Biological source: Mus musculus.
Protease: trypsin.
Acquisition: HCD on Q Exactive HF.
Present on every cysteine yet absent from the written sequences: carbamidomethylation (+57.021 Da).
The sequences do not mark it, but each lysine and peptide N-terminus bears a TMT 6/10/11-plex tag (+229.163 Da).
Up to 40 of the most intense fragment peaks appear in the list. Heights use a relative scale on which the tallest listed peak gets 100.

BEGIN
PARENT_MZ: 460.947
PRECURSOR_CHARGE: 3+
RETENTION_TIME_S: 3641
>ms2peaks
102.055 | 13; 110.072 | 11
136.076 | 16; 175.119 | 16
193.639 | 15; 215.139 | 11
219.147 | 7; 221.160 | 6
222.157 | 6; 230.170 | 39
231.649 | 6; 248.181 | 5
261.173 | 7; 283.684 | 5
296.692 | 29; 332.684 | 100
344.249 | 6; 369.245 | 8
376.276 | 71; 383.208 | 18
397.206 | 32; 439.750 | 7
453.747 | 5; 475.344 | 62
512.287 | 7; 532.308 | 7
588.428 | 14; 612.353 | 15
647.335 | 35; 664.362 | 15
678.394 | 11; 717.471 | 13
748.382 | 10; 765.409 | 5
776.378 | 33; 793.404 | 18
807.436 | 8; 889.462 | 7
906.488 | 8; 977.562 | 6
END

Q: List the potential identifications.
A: RYDEIVK
Probability: 0.99

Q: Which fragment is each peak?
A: y1 376.276, y2 475.344, y3 588.428, y4 717.471, b1 2+ 193.639, b3 664.362, b3 2+ 332.684, b4 793.404, b4 2+ 397.206, b5 906.488, b5 2+ 453.747, b2-NH3 532.308, b3-NH3 647.335, b4-NH3 776.378, b5-NH3 889.462, a4 765.409, E immonium 102.055, Y immonium 136.076, tag ion 230.170

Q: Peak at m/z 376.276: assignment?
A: Peak at m/z 376.276, assigned y1: the last residue (K), charge 1+.

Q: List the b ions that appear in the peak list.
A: b1, b3, b4 and b5.

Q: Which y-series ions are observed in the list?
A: y1, y2, y3 and y4.

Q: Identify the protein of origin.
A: Elongation factor 1-alpha 2 (Eef1a2, P62631), residues 166 to 172.